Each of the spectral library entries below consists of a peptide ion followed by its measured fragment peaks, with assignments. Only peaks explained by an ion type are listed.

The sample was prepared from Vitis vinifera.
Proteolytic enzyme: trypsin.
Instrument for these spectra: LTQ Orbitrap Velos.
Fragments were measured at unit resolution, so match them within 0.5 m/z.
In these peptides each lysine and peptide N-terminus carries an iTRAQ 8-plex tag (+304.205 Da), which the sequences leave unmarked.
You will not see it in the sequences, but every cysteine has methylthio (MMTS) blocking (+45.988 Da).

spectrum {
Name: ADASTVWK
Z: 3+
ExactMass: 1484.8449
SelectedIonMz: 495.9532
m/z;Abundance;annotation
159.1;24;immonium W
316.2;5;b4-H2O++
319.2;12;y2++
366.7;8;b5-H2O++
368.9;4;y3++
376.2;6;b1+
416.3;42;b6-H2O++
419.2;3;y4++
425.3;22;b6++
451.3;57;y1+
491.3;19;b2+
518.3;15;b7++
562.3;14;b3+
631.3;17;b4-H2O+
637.4;100;y2+
649.3;10;b4+
732.4;32;b5-H2O+
736.5;7;y3+
750.4;25;b5+
831.5;7;b6-H2O+
849.5;22;b6+
}
Estimated confidence: 0.99

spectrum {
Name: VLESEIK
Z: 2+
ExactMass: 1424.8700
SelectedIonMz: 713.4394
m/z;Abundance;annotation
376.3;18;a1+
404.3;100;b1+
451.3;51;y1+
517.4;37;b2+
564.4;22;y2+
618.5;7;a3+
646.4;42;b3+
693.5;6;y3+
704.5;14;precursor-H2O++
733.5;11;b4+
780.5;34;y4+
834.5;8;a5+
844.5;11;b5-H2O+
862.5;40;b5+
891.6;7;y5-H2O+
909.6;28;y5+
975.6;26;b6+
1022.7;70;y6+
}
Estimated confidence: 0.95

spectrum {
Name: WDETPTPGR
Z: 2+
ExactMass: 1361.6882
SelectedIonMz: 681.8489
m/z;Abundance;annotation
175.1;11;y1+
312.2;29;y3-NH3+
329.2;15;y3+
491.3;15;b1+
527.3;30;y5+
606.3;49;b2+
628.4;31;y6+
672.7;100;precursor-H2O++
735.4;20;b3+
739.5;12;y7-H2O+
757.5;71;y7+
836.4;19;b4+
872.5;44;y8+
}
Estimated confidence: 0.99

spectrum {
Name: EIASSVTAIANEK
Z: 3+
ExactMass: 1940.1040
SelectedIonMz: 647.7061
m/z;Abundance;annotation
434.3;15;b1+
437.3;20;b6-H2O++
451.3;57;y1+
487.8;87;b7-H2O++
496.8;36;b7++
523.4;83;b8-H2O++
532.4;27;b8++
547.3;19;b2+
580.3;36;y2+
588.9;63;b9++
618.4;26;b3+
624.6;100;b10++
677.5;18;a4+ or y3-NH3+
694.4;74;y3+
695.4;14;y3+ isotope
705.4;16;b4+
746.2;57;b12++
748.5;21;y4-NH3+
765.5;77;y4+
766.5;17;y4+ isotope
774.4;22;b5-H2O+
792.4;34;b5+
878.6;24;y5+
891.5;25;b6+
949.6;11;y6+
974.6;22;b7-H2O+
992.6;16;b7+
1045.6;19;b8-H2O+
1063.6;58;b8+
1176.7;11;b9+
}
Estimated confidence: 0.99

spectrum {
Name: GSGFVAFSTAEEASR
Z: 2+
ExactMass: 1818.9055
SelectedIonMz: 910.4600
m/z;Abundance;annotation
158.1;14;y1-NH3+
175.1;57;y1+
333.2;47;y3+
362.2;55;b1+
421.3;16;a2+
449.3;25;b2+
462.2;53;y4+
506.3;38;b3+
625.4;57;a4+
653.4;76;b4+
662.3;24;y6+
724.4;15;a5+
752.4;68;b5+
823.5;55;b6+
850.4;46;y8+
901.5;37;precursor-H2O++
970.6;23;b7+
997.5;54;y9+
1068.5;100;y10+
1167.6;51;y11+
1314.7;25;y12+
1371.7;60;y13+
1458.7;60;y14+
}
Estimated confidence: 0.99

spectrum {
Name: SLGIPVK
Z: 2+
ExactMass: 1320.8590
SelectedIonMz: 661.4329
m/z;Abundance;annotation
392.3;17;b1+
434.3;5;y1-NH3+
451.3;31;y1+
477.4;5;a2+
487.3;5;b2-H2O+
505.3;11;b2+
544.3;5;b3-H2O+
562.3;56;b3+
647.4;100;y3+
652.4;16;precursor-H2O++
675.5;49;b4+
760.6;4;y4+
817.6;12;y5+
871.6;8;b6+
930.7;8;y6+
}
Estimated confidence: 0.95